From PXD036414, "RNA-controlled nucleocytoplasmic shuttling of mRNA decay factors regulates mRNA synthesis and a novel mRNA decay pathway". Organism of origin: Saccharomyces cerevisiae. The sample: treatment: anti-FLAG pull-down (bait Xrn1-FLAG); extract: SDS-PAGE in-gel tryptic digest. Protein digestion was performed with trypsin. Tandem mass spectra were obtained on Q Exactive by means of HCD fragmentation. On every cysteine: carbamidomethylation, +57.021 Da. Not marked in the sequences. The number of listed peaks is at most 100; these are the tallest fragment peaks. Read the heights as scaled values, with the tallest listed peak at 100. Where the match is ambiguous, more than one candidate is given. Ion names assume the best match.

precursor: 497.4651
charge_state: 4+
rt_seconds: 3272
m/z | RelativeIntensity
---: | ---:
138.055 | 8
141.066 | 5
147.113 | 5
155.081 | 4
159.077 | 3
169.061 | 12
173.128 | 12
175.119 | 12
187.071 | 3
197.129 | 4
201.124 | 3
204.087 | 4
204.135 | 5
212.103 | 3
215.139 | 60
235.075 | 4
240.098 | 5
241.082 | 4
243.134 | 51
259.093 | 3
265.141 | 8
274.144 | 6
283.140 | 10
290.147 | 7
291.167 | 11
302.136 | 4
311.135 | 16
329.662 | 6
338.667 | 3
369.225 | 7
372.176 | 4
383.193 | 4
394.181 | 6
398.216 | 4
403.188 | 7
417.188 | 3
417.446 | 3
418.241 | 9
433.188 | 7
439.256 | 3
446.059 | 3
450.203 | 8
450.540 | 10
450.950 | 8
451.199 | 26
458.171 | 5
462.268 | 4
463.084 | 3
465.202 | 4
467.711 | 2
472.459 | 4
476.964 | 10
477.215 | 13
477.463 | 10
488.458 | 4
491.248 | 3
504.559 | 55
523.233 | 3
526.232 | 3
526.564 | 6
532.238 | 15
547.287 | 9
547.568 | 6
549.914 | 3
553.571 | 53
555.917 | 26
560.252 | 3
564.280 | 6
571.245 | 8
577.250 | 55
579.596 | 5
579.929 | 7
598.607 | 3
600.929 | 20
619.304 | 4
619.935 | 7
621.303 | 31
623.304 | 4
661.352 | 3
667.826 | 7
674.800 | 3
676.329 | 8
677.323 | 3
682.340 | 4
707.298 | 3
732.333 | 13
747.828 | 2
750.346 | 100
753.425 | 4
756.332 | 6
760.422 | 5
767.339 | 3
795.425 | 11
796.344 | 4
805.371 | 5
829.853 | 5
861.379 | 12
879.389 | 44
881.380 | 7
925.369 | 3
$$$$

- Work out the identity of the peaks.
  175.119 = y_1 +R, 290.147 = y_2 +D, 418.241 = y_3 +K, 547.287 = y_4 +E, 274.144 = y_4++, 676.329 = y_5 +E, 338.667 = y_5++, 805.371 = y_6 +E, 403.188 = y_6++, 467.711 = y_7++ +E, 674.800 = y_10++ +REE, 450.203 = y_10+++, 756.332 = y_11++ +Y, 504.559 = y_11+++, 829.853 = y_12++ +M[+15.9949], 553.571 = y_12+++, 577.250 = y_13+++ +A, 433.188 = y_13++++, 600.929 = y_14+++ +A, 450.950 = y_14++++, 619.935 = y_15+++ +G, 465.202 = y_15++++, 187.071 = b_2 +EG, 265.141 = y_4-H2O++, 329.662 = y_5-H2O++, 394.181 = y_6-H2O++, 747.828 = y_11-NH3++, 169.061 = b_2-H2O, 240.098 = b_3-H2O, 311.135 = b_4-H2O, 458.171 = b_5-H2O, 159.077 = a_2, 450.540 = y_10+++ isotope

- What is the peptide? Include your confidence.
  EGAAM[+15.9949]YREEEEEEKDR
Assignment confidence: very high, 99%
Alternative assignments: none
Likely interfering peptide: IEEGICSGK (2+, m/z 496.74): 147.113 = y_1, 204.135 = y_2, 243.134 = b_2, 291.167 = y_3, 372.176 = b_3, 451.199 = y_4, 564.280 = y_5, 621.303 = y_6, 750.346 = y_7, 879.389 = y_8